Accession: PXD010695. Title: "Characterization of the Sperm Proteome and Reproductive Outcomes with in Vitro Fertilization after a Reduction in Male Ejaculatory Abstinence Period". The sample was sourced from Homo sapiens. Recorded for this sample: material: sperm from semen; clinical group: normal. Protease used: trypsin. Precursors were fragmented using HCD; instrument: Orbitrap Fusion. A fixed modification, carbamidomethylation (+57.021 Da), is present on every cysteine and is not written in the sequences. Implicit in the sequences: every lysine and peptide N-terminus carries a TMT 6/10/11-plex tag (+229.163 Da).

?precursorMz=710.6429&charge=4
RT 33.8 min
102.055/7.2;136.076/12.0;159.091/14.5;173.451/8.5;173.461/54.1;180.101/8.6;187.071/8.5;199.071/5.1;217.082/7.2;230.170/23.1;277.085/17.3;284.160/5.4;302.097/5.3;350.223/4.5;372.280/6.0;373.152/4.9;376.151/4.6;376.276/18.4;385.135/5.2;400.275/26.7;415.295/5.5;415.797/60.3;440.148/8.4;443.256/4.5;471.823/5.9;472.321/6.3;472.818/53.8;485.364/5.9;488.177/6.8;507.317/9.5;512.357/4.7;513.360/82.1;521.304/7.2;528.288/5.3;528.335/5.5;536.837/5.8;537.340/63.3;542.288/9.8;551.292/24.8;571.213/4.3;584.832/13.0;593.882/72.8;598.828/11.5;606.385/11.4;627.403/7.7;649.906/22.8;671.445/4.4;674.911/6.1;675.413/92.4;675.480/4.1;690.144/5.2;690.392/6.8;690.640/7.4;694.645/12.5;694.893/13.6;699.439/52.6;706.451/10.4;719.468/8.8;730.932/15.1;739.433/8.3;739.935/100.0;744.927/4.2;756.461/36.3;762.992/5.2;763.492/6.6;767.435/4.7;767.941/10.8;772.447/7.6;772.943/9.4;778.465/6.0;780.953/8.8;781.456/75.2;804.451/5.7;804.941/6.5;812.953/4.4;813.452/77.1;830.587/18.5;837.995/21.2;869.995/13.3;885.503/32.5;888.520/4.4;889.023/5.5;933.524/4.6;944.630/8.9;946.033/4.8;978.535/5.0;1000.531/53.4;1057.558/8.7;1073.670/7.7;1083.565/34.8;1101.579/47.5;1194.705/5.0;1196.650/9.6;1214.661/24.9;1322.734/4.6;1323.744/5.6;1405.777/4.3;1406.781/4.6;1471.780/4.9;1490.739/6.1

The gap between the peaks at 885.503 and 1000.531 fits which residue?
The difference is 115.028, which corresponds to aspartate (D), residue mass 115.027.

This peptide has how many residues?
Number of residues: 18.

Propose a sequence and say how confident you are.
GIIWGEDTLM[+15.9949]EYLENPKK (prob. 99%)

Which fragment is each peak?
y(1) +K	376.28
y(3) +PK	830.59
y(3)^2	415.80
y(4) +N	944.63
y(4)^2	472.82
y(5) +E	1073.67
y(5)^2	537.34
y(6)^2 +L	593.88
y(7)^2 +Y	675.41
y(8)^2 +E	739.94
y(9)^2 +M[+15.9949]	813.45
y(10)^2 +L	870.00
b(2) +GI	400.28
b(3) +I	513.36
b(4) +W	699.44
b(5) +G	756.46
b(6) +E	885.50
b(7) +D	1000.53
b(8) +T	1101.58
b(9) +L	1214.66
b(11) +M[+15.9949]E	1490.74
y(5)-18^2	528.34
y(8)-18^2	730.93
y(9)-64^2	781.46
y(9)-18^2	804.45
y(9)-17^2	804.94
y(10)-64^2	838.00
b(8)-18	1083.57
b(9)-18	1196.65
a(2)	372.28
a(3)	485.36
a(4)	671.45
precursor-64^4	694.65
int GE	187.07
int DT-18	199.07
int DT	217.08
int M[+15.9949]E	277.09
int GED	302.10
int WGE	373.15
int M[+15.9949]EY	440.15
int WGED	488.18
imm E	102.06
imm Y	136.08
imm W	159.09
intact tag	230.17
precursor-64^4 iso1	694.89

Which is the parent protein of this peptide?
Cytochrome c (CYCS, P99999), residues 57 to 74.

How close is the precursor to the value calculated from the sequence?
The mass error is -0.7 ppm, as the calculated m/z is 710.6434.

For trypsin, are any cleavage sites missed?
Yes; the enzyme missed 1, after K17.

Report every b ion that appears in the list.
b2, b3, b4, b5, b6, b7, b8, b9 and b11.